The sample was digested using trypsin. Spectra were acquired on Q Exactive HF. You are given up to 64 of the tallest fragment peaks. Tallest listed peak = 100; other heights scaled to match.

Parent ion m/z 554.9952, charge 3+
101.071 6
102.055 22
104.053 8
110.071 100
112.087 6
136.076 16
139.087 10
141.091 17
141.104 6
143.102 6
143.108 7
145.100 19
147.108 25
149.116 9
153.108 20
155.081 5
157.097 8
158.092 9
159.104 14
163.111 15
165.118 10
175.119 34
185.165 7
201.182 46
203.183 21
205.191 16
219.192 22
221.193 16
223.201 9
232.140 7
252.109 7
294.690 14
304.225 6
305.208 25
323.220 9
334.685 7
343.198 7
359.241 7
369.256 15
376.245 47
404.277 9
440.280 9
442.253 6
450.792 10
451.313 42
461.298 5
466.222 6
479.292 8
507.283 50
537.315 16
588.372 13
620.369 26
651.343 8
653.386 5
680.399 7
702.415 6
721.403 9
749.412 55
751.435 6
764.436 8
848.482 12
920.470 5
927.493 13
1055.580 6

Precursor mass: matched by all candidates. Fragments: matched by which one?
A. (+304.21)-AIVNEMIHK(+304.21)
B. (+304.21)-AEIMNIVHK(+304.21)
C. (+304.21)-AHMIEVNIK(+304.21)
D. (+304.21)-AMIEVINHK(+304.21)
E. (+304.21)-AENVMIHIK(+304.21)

Answer: D, (+304.21)-AMIEVINHK(+304.21).

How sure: very high
Identified fragments: 102.06 = Imm-E; 104.05 = Imm-M; 110.07 = Imm-H; 294.69 = y(2)++; 305.21 = cleaved tag; 343.20 = y(3)-NH3++; 376.25 = b(1)+; 451.31 = y(1)+; 479.29 = a(2)+; 507.28 = b(2)+; 588.37 = y(2)+; 620.37 = b(3)+; 702.42 = y(3)+; 749.41 = b(4)+; 848.48 = b(5)+